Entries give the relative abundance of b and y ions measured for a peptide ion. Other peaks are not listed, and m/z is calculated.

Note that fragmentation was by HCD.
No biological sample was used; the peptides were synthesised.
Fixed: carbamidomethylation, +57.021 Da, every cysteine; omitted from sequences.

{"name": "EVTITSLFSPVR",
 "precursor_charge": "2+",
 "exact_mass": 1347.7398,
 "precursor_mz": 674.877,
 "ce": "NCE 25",
 "data": [[1120.636,31,"y10"],[1019.588,16,"y9"],[906.504,100,"y8"],[805.457,40,"y7"],[718.425,14,"y6"],[631.330,6,"b6"],[605.341,33,"y5"],[560.822,6,"y10++"],[458.272,18,"y4"],[443.250,8,"b4"],[371.240,10,"y3"],[330.166,15,"b3"],[229.118,23,"b2"],[175.119,6,"y1"]]}

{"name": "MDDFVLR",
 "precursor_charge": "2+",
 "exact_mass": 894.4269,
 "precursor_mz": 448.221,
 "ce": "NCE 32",
 "data": [[764.394,100,"y6"],[649.367,71,"y5"],[608.238,1,"b5"],[534.340,51,"y4"],[509.170,1,"b4"],[387.271,21,"y3"],[362.102,10,"b3"],[288.203,14,"y2"],[267.674,1,"y4++"],[247.075,15,"b2"],[175.119,24,"y1"]]}

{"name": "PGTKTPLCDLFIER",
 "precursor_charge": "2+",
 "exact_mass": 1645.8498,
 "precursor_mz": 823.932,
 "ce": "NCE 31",
 "data": [[1472.745,1,"b13"],[1391.735,3,"y11"],[1263.640,30,"y10"],[1230.619,1,"b11"],[1162.593,100,"y9"],[1065.540,4,"y8"],[970.466,3,"b9"],[952.456,7,"y7"],[792.425,5,"y6"],[775.406,3,"y13++"],[746.895,2,"y12++"],[696.371,4,"y11++"],[695.409,1,"b7"],[677.398,15,"y5"],[632.324,3,"y10++"],[581.800,4,"y9++"],[564.314,3,"y4"],[485.272,26,"b5"],[417.246,2,"y3"],[384.224,24,"b4"],[304.162,2,"y2"],[256.129,14,"b3"],[175.119,9,"y1"],[155.081,6,"b2"]]}

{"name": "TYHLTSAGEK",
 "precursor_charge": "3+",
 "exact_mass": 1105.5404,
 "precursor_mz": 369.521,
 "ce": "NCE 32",
 "data": [[705.378,25,"y7"],[592.294,22,"y6"],[515.261,12,"b4"],[491.246,48,"y5"],[421.722,20,"y8++"],[404.214,56,"y4"],[402.177,72,"b3"],[333.177,90,"y3"],[276.155,16,"y2"],[147.113,100,"y1"]]}